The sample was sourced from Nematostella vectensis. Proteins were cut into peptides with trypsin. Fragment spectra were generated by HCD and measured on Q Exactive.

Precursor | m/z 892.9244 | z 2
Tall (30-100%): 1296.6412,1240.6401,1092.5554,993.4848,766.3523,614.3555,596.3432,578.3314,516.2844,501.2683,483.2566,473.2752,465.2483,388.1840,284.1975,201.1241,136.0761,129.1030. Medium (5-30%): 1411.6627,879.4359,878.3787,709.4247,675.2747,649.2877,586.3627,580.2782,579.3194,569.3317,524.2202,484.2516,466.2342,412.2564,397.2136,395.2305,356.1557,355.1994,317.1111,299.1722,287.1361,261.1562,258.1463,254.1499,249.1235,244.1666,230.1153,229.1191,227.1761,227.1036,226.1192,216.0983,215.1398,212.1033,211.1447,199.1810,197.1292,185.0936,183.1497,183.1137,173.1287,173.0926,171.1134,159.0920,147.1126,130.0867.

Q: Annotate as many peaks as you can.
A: y1 +K = 147.1126, y2 +N = 261.1562, y4 +GF = 465.2483, y5 +D = 580.2782, y6 +W = 766.3523, y7 +I = 879.4359, y8 +N = 993.4848, y9 +V = 1092.5554, y11 +GF = 1296.6412, y12 +D = 1411.6627, b2 +AT = 173.0926, b3 +G = 230.1153, b4 +G = 287.1361, y1-H2O = 129.1030, y1-NH3 = 130.0867, b3-H2O = 212.1033, b5-H2O = 356.1557, b8-H2O = 675.2747, internal TGG = 216.0983, internal GGSD = 317.1111, imm. W = 159.0920

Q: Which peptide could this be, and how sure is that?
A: ATGGSDGFVNIWDGFNK, 99%

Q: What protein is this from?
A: Mitotic checkpoint protein BUB3 (NEMVEDRAFT_v1g226653, A7RYP7), residues 252 to 268.

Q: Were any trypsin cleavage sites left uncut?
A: No site was missed.

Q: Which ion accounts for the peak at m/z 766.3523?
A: The identity of the m/z 766.3523 peak is y6: the last 6 residues (WDGFNK), charge 1+.